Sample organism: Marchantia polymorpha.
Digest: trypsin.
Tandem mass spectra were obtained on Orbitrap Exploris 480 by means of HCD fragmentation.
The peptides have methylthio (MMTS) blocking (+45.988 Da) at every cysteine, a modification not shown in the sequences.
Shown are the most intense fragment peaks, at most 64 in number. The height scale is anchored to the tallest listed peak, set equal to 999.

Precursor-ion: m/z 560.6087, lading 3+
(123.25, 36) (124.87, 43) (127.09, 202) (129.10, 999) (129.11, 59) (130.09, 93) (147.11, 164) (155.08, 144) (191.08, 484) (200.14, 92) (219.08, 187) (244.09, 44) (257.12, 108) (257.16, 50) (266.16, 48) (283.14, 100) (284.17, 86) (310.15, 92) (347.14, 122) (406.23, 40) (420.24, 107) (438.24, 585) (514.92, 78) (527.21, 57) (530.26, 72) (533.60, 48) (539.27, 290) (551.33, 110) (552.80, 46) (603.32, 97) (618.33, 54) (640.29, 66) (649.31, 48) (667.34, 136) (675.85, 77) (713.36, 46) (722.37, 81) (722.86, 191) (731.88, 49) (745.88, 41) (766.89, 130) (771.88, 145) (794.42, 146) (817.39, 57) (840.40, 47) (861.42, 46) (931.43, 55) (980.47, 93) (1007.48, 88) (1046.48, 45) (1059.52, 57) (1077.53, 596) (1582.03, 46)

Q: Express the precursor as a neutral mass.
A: From (m/z − 1.00728) × 3 we get 1678.804 Da.

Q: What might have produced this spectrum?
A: M(+15.99)AQGAKPGEGGELPGHK
Probability: 99%

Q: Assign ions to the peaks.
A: 129.10 is y1-H2O | 130.09 is y1-NH3 | 147.11 is y1 | 155.08 is b2-CH4SO | 191.08 is a2 | 200.14 is int. AK | 219.08 is b2 | 244.09 is int. GEG | 257.12 is int. AQG | 257.16 is int. GAK | 266.16 is y2-H2O | 283.14 is b3-CH4SO | 284.17 is y2 | 347.14 is b3 | 420.24 is y4-H2O | 438.24 is y4 | 527.21 is int. PGEGGE | 530.26 is y11-H2O 2+ | 539.27 is y11 2+ | 551.33 is y5 | 603.32 is y12 2+ | 667.34 is y14 2+ | 722.37 is y15-H2O 2+ | 722.86 is y15-NH3 2+ | 766.89 is y16 2+ | 794.42 is y8 | 980.47 is y10 | 1059.52 is y11-H2O | 1077.53 is y11